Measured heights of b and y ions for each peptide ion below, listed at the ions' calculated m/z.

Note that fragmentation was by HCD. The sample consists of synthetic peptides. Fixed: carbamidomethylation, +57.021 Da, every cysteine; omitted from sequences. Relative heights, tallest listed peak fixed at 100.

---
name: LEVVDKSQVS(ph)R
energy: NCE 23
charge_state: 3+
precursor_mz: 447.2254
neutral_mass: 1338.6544
moz: [175.119, 243.134, 342.202, 392.689, 450.203, 499.737, 549.271, 556.298, 613.792, 656.276, 899.398]
height: [3, 100, 10, 4, 9, 32, 82, 11, 25, 7, 3]
ann: ["y(1)", "b(2)", "b(3)", "y(6)^2", "y(7)^2", "y(8)^2", "y(9)^2", "b(5)", "y(10)^2", "y(5)", "y(7)"]

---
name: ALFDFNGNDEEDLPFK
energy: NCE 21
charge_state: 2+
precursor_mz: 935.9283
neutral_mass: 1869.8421
moz: [147.113, 185.128, 294.181, 332.197, 391.234, 447.224, 504.318, 594.292, 619.345, 708.335, 712.820, 748.388, 765.357, 770.334, 843.868, 877.430, 879.400, 900.410, 992.457, 994.427, 1106.500, 1123.469, 1163.521, 1252.512, 1277.564, 1367.539, 1424.633, 1480.623, 1539.660, 1686.728]
height: [6, 19, 3, 9, 100, 19, 15, 13, 7, 10, 6, 6, 3, 4, 31, 5, 2, 3, 8, 3, 7, 1, 26, 2, 24, 5, 12, 14, 12, 3]
ann: ["y(1)", "b(2)", "y(2)", "b(3)", "y(3)", "b(4)", "y(4)", "b(5)", "y(5)", "b(6)", "y(12)^2", "y(6)", "b(7)", "y(13)^2", "y(14)^2", "y(7)", "b(8)", "y(15)^2", "y(8)", "b(9)", "y(9)", "b(10)", "y(10)", "b(11)", "y(11)", "b(12)", "y(12)", "b(13)", "y(13)", "y(14)"]

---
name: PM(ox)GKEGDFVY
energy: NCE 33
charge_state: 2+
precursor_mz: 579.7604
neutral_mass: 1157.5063
moz: [182.081, 245.095, 281.150, 302.117, 308.642, 366.155, 430.212, 439.689, 457.716, 489.223, 559.254, 616.276, 731.303, 857.404, 878.371, 914.425, 977.440, 1061.461]
height: [79, 39, 30, 5, 7, 35, 18, 100, 5, 32, 13, 21, 40, 1, 59, 22, 16, 11]
ann: ["y(1)", "b(2)", "y(2)", "b(3)", "b(6)^2", "b(7)^2", "b(4)", "b(8)^2", "y(8)^2", "b(9)^2", "b(5)", "b(6)", "b(7)", "y(7)", "b(8)", "y(8)", "b(9)", "y(9)"]

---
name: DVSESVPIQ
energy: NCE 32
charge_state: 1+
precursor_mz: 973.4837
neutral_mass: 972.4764
moz: [147.076, 215.103, 260.160, 302.135, 357.213, 456.282, 518.209, 617.278]
height: [47, 11, 17, 10, 100, 7, 6, 4]
ann: ["y(1)", "b(2)", "y(2)", "b(3)", "y(3)", "y(4)", "b(5)", "b(6)"]